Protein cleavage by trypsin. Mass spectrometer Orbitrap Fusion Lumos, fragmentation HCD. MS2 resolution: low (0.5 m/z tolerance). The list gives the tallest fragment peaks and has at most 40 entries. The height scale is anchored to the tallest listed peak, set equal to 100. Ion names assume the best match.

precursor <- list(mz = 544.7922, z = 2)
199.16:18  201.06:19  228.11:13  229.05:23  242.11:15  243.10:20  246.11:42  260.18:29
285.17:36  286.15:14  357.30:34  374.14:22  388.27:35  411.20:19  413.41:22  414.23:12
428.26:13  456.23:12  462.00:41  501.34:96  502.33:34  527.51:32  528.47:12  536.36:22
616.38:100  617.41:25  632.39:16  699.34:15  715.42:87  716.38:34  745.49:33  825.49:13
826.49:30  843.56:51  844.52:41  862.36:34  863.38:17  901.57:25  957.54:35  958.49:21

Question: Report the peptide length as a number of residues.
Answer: Peptide length = 10 residues.

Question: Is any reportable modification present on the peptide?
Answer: None to report.

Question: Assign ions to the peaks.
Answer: 228.11 b2-H2O, 229.05 b2-NH3, 242.11 y2-H2O, 243.10 y2-NH3, 246.11 b2, 260.18 y2, 374.14 b3, 388.27 y4, 413.41 y8-H2O²⁺, 456.23 b4-NH3, 501.34 y5, 502.33 y5+i, 616.38 y6, 617.41 y6+i, 715.42 y7, 716.38 y7+i, 825.49 y8-H2O, 826.49 y8-NH3, 843.56 y8, 957.54 y9, 958.49 y9+i

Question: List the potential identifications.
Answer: MNQVDIGAIK
Reliability: 0.99

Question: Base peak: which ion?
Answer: It is y6 at m/z 616.38: the last 6 residues (DIGAIK), charge 1+.

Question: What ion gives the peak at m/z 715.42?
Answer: It is y7 at m/z 715.42: the last 7 residues (VDIGAIK), charge 1+.